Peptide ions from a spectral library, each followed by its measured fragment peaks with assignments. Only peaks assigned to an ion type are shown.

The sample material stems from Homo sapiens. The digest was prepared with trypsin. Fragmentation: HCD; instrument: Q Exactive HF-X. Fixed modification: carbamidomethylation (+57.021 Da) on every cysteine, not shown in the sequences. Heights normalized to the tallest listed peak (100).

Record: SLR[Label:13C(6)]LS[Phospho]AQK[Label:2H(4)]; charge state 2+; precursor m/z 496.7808
<peaks>
(201.1234, 2) [b2]
(262.1714, 5) [y2-NH3]
(308.6973, 6) [b6-H3PO4++]
(363.2434, 5) [b3]
(447.7937, 100) [precursor-H3PO4++]
(545.3514, 5) [b5-H3PO4]
(616.3883, 23) [b6-H3PO4]
(744.4465, 31) [b7-H3PO4]
</peaks>
Confidence: 0.95

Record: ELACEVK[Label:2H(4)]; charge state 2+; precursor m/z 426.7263
<peaks>
(215.1393, 51) [a2]
(250.2073, 34) [y2]
(270.1415, 13) [y4++]
(296.1616, 10) [b3-H2O]
(305.6635, 10) [y5++]
(361.1177, 29) [internal-ACE]
(361.2405, 25) [y3-H2O]
(379.2495, 19) [y3]
(456.1975, 16) [b4-H2O]
(460.1871, 9) [internal-ACEV]
(539.2805, 58) [y4]
(610.3174, 100) [y5]
(723.4079, 9) [y6]
</peaks>
Confidence: 0.99